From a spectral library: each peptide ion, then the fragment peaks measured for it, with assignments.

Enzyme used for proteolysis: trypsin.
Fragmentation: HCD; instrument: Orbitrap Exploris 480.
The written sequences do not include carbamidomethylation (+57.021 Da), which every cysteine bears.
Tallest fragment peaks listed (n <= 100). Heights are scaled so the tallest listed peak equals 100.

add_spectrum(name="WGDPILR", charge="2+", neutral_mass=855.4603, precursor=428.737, Mz=[110.071, 130.065, 132.081, 142.065, 144.081, 145.032, 159.092, 160.076, 170.060, 175.119, 183.149, 199.087, 211.144, 227.081, 244.108, 249.673, 254.092, 270.123, 271.176, 288.203, 289.668, 296.103, 314.114, 324.098, 341.018, 342.108, 359.028, 359.134, 401.287, 420.224, 481.314, 498.340, 613.367, 670.388, 680.372, 725.394, 743.441], i=[1, 10, 14, 1, 1, 1, 49, 2, 50, 11, 3, 6, 1, 17, 3, 11, 2, 1, 2, 5, 2, 3, 1, 8, 1, 15, 3, 2, 4, 24, 4, 100, 13, 44, 1, 5, 3], ann=["", "", "", "", "", "", "imm. W", "", "", "y1", "int. PI-28", "", "int. PI", "", "b2", "y4^2", "", "", "y2-17", "y2", "", "", "", "", "", "", "", "b3", "y3", "precursor-17^2", "y4-17", "y4", "y5", "y6", "", "", ""])
Probability correct: 99%

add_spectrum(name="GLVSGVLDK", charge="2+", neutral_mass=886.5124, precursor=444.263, Mz=[102.055, 110.071, 120.081, 129.102, 130.086, 136.076, 141.066, 141.102, 143.118, 147.113, 155.082, 157.097, 159.077, 159.113, 169.061, 169.097, 171.113, 173.092, 173.129, 175.119, 183.112, 185.165, 187.071, 187.108, 199.108, 201.087, 201.124, 205.119, 212.140, 213.160, 220.634, 225.160, 226.118, 226.477, 227.103, 233.165, 244.129, 245.611, 255.145, 258.109, 262.140, 270.181, 272.172, 277.176, 281.131, 288.135, 306.145, 315.203, 316.130, 328.187, 329.182, 334.140, 339.203, 343.207, 356.145, 357.213, 359.029, 359.158, 359.212, 375.224, 375.253, 385.208, 401.220, 409.231, 419.230, 421.255, 423.236, 428.288, 440.262, 454.229, 456.282, 472.241, 474.291, 488.764, 508.300, 531.314, 536.284, 553.346, 556.354, 565.358, 600.336, 618.346, 621.385, 628.328, 664.376, 699.406, 700.415, 717.414, 750.428, 757.437, 879.473], i=[5, 2, 34, 10, 3, 4, 1, 2, 79, 8, 1, 1, 1, 3, 5, 2, 30, 3, 5, 7, 1, 3, 11, 8, 2, 2, 2, 1, 1, 1, 18, 4, 3, 1, 2, 3, 14, 1, 6, 2, 16, 6, 6, 2, 1, 4, 2, 4, 4, 1, 1, 14, 1, 4, 2, 7, 1, 1, 2, 15, 1, 1, 2, 5, 1, 2, 2, 1, 100, 1, 1, 4, 2, 3, 2, 17, 3, 11, 1, 3, 3, 65, 1, 1, 1, 3, 4, 46, 2, 2, 1], ann=["", "", "", "y1-18", "y1-17", "", "", "", "a2", "y1", "", "int. GV", "", "int. VS-28", "", "int. VS-18", "b2", "", "", "", "", "int. LV-28", "", "int. VS", "", "", "", "", "", "int. LV", "", "", "", "", "", "", "y2-18", "", "", "", "y2", "b3", "", "", "", "", "", "", "", "int. VLD", "", "", "b4-18", "", "", "b4", "", "", "y7^2", "y3", "", "int. GVLD", "", "", "", "", "", "", "", "", "y4-18", "", "y4", "", "", "y5", "", "", "", "", "y6-18", "y6", "", "", "", "y7-18", "", "y7", "", "", ""])
Probability correct: 99%

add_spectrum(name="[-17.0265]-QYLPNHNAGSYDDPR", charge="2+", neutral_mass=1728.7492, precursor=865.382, Mz=[110.071, 175.119, 184.108, 185.165, 212.103, 254.161, 255.145, 272.172, 321.167, 349.162, 387.199, 463.203, 566.244, 658.340, 663.279, 671.791, 708.346, 736.341, 802.431, 809.341, 850.383, 856.867, 860.315, 880.378, 921.420, 957.473, 958.468, 978.448, 994.422, 1054.388, 1071.412, 1131.482, 1184.497, 1342.575, 1343.571, 1441.567, 1458.592], i=[2, 6, 1, 1, 2, 1, 3, 100, 1, 1, 1, 1, 1, 1, 2, 5, 3, 4, 6, 2, 4, 2, 2, 3, 4, 1, 2, 1, 4, 3, 8, 2, 1, 1, 3, 4, 17], ann=["imm. H", "y1", "int. PN-28", "", "int. PN", "y2-18", "y2-17", "y2", "", "int. PNH", "y3", "int. PNHN", "y10^2", "", "b12-18^2", "y12^2", "a6", "b6", "", "y7", "b7", "precursor-17^2", "", "y8", "b8", "", "", "b9", "y9", "", "", "y10", "", "y12", "b12", "b13-17", "b13"])
Probability correct: 99%

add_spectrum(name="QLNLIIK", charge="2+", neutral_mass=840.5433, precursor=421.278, Mz=[101.060, 101.071, 103.039, 109.065, 110.071, 111.044, 111.080, 113.060, 115.075, 115.086, 120.081, 123.080, 125.060, 127.075, 129.066, 129.102, 130.086, 136.076, 137.096, 141.066, 141.091, 143.070, 143.081, 143.118, 145.050, 147.113, 157.086, 157.133, 165.091, 169.086, 169.133, 171.113, 171.149, 173.129, 175.119, 196.144, 197.128, 199.097, 199.181, 200.139, 203.091, 211.144, 214.155, 224.140, 225.123, 227.175, 228.134, 230.077, 241.154, 242.149, 242.186, 249.674, 256.166, 260.197, 269.149, 283.682, 297.156, 300.153, 315.166, 338.182, 339.166, 341.218, 359.207, 359.239, 363.220, 364.230, 373.281, 412.274, 423.271, 424.255, 451.266, 452.247, 454.304, 460.252, 469.277, 472.288, 474.267, 486.365, 498.340, 520.313, 531.333, 531.773, 536.355, 551.285, 564.350, 571.357, 573.339, 581.307, 583.382, 587.351, 600.408, 611.375, 630.403, 668.448, 672.404, 677.434, 700.436, 713.490, 727.452, 743.439], i=[33, 19, 4, 14, 7, 13, 7, 16, 35, 17, 18, 13, 12, 7, 11, 45, 46, 19, 5, 5, 4, 6, 11, 12, 13, 100, 4, 6, 6, 20, 6, 7, 6, 5, 18, 12, 70, 4, 19, 13, 8, 6, 21, 8, 17, 11, 20, 8, 9, 6, 8, 6, 9, 72, 6, 6, 8, 6, 7, 10, 63, 21, 7, 12, 4, 9, 34, 100, 9, 16, 50, 21, 6, 6, 6, 17, 34, 17, 38, 21, 4, 10, 7, 5, 39, 6, 9, 9, 12, 36, 44, 10, 6, 5, 17, 10, 31, 10, 5, 7], ann=["", "a1", "", "", "", "", "", "", "", "", "", "", "", "", "", "y1-18", "y1-17", "", "", "", "", "", "", "", "", "y1", "", "", "", "", "", "", "", "", "", "", "", "", "int. LI-28", "int. LN-28", "", "", "a2", "b2-18", "b2-17", "int. LI", "int. LN", "", "", "b2", "y2-18", "", "", "y2", "", "", "", "", "", "b3-18", "b3-17", "int. LNL", "", "", "", "", "y3", "precursor-18^2", "", "", "b4-18", "b4-17", "int. LNLI", "", "b4", "", "", "y4", "", "", "", "", "", "", "b5-18", "", "", "", "y5-17", "", "y5", "", "", "", "", "b6-18", "", "y6", "", ""])
Probability correct: 99%

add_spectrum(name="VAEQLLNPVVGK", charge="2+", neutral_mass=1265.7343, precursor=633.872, Mz=[101.071, 102.055, 110.071, 120.081, 124.039, 129.066, 129.102, 130.086, 136.076, 143.118, 147.076, 147.113, 157.134, 159.092, 169.134, 171.113, 171.149, 173.092, 173.129, 175.119, 183.149, 185.165, 186.124, 187.144, 193.097, 197.128, 199.144, 199.180, 201.087, 201.123, 204.134, 212.103, 213.160, 214.155, 215.139, 227.176, 228.134, 240.098, 242.150, 243.109, 258.108, 274.119, 296.197, 300.155, 301.187, 302.097, 303.203, 311.171, 312.228, 316.166, 317.182, 325.187, 329.146, 333.192, 341.218, 342.156, 353.182, 371.193, 390.177, 410.240, 424.255, 428.215, 442.230, 448.219, 452.250, 460.183, 466.267, 475.298, 488.178, 496.275, 499.324, 513.304, 523.329, 541.299, 555.314, 606.301, 613.366, 616.273, 623.846, 654.382, 662.375, 663.370, 726.451, 742.411, 761.442, 762.446, 768.429, 784.403, 839.535, 841.466, 846.389, 848.400, 863.491, 926.570, 940.480, 950.568, 967.594, 1079.627, 1096.650, 1167.675], i=[23, 22, 15, 18, 15, 16, 44, 16, 23, 89, 8, 39, 7, 53, 11, 100, 14, 11, 11, 17, 5, 9, 11, 13, 6, 21, 16, 10, 25, 12, 82, 7, 6, 6, 14, 8, 16, 27, 8, 6, 33, 7, 18, 24, 11, 24, 49, 14, 6, 7, 14, 9, 30, 76, 7, 5, 24, 9, 10, 11, 11, 22, 20, 29, 6, 24, 7, 16, 10, 8, 93, 9, 8, 16, 6, 9, 81, 11, 20, 7, 8, 9, 100, 12, 11, 12, 7, 7, 74, 6, 7, 6, 6, 8, 13, 19, 31, 6, 22, 14], ann=["imm. Q", "imm. E", "", "", "", "", "y1-18", "y1-17", "", "a2", "", "y1", "", "", "int. PV-28", "b2", "int. VV-28", "int. AE-28", "", "", "", "", "y2-18", "", "", "int. PV", "int. VV", "int. LL-28", "int. AE", "", "y2", "int. NP", "", "int. QL-28", "", "int. LL", "int. LN", "int. EQ-18", "int. QL", "", "int. EQ", "", "int. PVV", "b3", "", "", "y3", "int. NPV", "", "", "", "int. LNP", "int. AEQ", "", "int. LLN", "", "int. EQL-18", "int. EQL", "", "int. NPVV", "int. LNPV", "b4", "int. AEQL", "", "", "", "", "", "", "", "y5", "a5", "", "b5", "", "", "y6", "", "", "b6", "", "", "y7", "", "", "", "b7", "", "y8", "", "", "", "", "", "", "y9-17", "y9", "", "", "y11"])
Probability correct: 99%